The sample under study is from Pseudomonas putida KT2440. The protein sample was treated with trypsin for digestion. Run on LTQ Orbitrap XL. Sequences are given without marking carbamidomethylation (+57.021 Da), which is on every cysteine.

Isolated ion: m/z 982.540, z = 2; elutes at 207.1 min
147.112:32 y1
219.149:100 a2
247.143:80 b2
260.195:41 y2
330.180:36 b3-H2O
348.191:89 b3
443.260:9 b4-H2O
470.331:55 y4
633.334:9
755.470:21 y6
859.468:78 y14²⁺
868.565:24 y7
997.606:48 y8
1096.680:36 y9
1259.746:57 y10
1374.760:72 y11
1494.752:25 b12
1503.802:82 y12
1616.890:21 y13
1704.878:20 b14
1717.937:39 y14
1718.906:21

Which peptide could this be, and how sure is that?
* FVTLEDYVELREPLLK (0.99)

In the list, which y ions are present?
y1, y2, y4, y6, y7, y8, y9, y10, y11, y12, y13 and y14.

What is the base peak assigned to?
Ion a2 is the peak at m/z 219.149: the first 2 residues (FV), charge 1+, minus CO.

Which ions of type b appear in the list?
b2, b3, b12 and b14.

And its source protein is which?
tRNA uridine(34) hydroxylase (trhO, Q88M17), residues 13 to 28.